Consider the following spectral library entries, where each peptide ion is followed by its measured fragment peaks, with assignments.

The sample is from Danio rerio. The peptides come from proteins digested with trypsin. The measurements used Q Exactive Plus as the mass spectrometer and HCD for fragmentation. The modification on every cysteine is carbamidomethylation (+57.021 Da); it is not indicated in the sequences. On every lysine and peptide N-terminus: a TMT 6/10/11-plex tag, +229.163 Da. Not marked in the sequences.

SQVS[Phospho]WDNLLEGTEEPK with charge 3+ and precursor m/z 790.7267
102.055 4.6 <immonium E>
120.080 10.6
141.065 2.6 <GT-H2O internal>
159.075 2.5 <GT internal>
213.085 3.6 <TE-H2O internal>
215.138 2.6 <LE-CO internal>
229.153 3.7
230.076 2.2 <DN internal>
230.169 14.7 <cleaved tag>
231.096 3.6 <TE internal>
237.166 5.3 <y2^2>
241.080 2.9 <EE-H2O internal>
242.112 2.3
243.132 5.2 <LE internal>
252.096 2.2
259.091 4.7 <EE internal>
270.107 6.2 <EGT-H2O internal>
288.117 2.2 <EGT internal>
317.201 2.4 <b1>
376.273 20.2 <y1>
381.138 4.0
386.219 5.2
399.148 3.6
400.216 6.6
445.258 6.2 <b2>
457.729 12.2
472.323 3.7
473.325 100.0 <y2>
492.239 6.0
500.753 5.2 <y7-H2O^2>
504.331 2.8
505.744 2.4
506.238 3.2
514.750 34.4
544.325 9.5 <b3>
548.781 7.8
557.296 2.7 <y8-H2O^2>
562.288 2.3
571.292 27.0
584.357 11.2 <y3-H2O>
602.367 17.0 <y3>
605.322 3.9
613.347 7.5 <b4-H3PO4>
619.321 2.2
620.280 21.9
713.398 2.6 <y4-H2O>
731.408 12.0 <y4>
799.424 4.7 <b5-H3PO4>
832.455 6.4 <y5>
871.467 5.1 <y6-H2O>
889.476 18.1 <y6>
914.450 8.8 <b6-H3PO4>
1000.507 7.6 <y7-H2O>
1012.419 3.5 <b6>
1018.518 12.5 <y7>
1028.492 15.3 <b7-H3PO4>
1113.584 5.3 <y8-H2O>
1126.468 14.1 <b7>
1131.603 3.6 <y8>
1141.576 10.7 <b8-H3PO4>
1239.551 7.8 <b8>
1254.662 4.9 <b9-H3PO4>
1352.640 2.4 <b9>
1383.706 3.0 <b10-H3PO4>
How sure: 99%